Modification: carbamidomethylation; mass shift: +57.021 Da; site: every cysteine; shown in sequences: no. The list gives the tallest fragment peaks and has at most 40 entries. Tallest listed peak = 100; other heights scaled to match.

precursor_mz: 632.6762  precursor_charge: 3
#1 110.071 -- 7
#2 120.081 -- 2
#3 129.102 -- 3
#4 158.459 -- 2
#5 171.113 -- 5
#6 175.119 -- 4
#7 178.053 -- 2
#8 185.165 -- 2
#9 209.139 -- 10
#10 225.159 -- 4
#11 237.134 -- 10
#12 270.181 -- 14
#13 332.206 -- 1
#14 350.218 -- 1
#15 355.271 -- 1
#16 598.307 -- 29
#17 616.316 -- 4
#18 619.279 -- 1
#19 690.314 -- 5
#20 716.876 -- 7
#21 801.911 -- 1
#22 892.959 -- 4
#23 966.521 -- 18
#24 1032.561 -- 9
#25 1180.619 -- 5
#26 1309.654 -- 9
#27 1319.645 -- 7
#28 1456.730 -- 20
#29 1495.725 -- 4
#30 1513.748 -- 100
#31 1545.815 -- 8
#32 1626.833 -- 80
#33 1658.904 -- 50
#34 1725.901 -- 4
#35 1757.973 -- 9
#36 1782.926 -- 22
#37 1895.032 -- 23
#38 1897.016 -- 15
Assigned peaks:
110.071: imm(H)
120.081: imm(F)
171.113: b2
175.119: y1
270.181: b3
966.521: y8
1180.619: y10
1309.654: y11
1456.730: y12
1513.748: y13
1626.833: y14
1725.901: y15
1782.926: y16
Rank 1: LGVLGFEVDHERNLAAR [0.99]
Modifications: none
Mass error: +2.9 ppm
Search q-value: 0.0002
Taxon: Escherichia coli

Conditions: The sample was taken from Escherichia coli. Sample details: strain: chi1488 (minicell-producing); material: minicells (cell poles); extract: anti-GFP pull-down of MS2-GFP-bound RNA, on-bead tryptic digest. The protein sample was treated with trypsin for digestion. Instrument: Q Exactive Plus. Multiply charged fragments may be listed at their singly charged m/z, since the data were charge-deconvoluted.